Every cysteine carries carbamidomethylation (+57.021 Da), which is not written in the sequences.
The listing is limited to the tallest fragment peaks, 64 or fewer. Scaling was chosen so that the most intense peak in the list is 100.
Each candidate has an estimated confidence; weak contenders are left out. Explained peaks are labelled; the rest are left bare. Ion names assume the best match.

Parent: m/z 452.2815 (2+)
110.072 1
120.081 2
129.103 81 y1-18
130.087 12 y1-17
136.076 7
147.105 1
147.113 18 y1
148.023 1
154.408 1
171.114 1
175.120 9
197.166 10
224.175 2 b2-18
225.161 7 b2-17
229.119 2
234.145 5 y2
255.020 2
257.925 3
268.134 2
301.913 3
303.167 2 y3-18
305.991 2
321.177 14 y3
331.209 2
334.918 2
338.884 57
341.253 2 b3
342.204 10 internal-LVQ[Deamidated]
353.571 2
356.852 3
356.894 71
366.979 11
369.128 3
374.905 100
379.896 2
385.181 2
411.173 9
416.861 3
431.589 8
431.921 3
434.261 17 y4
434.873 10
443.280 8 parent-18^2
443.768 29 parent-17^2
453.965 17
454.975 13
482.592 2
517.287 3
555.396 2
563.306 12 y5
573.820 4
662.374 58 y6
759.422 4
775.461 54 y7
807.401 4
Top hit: KLVQ[Deamidated]LSSK (prob. 99%)
Modifications: deamidation on Q4 | Formula: C40H74N10O13 | Calculated monoisotopic mass: 902.5437 Da | Precursor mass error: +5.3 ppm | Intensity explained: 46% | Source protein: Epidermal growth factor receptor kinase substrate 8-like protein 2 (EPS8L2, Q9H6S3) | Location: 77-84 | Protein's organism: Homo sapiens

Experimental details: The sample was obtained from Homo sapiens. The peptides result from digestion with trypsin. Precursor fragmentation: HCD.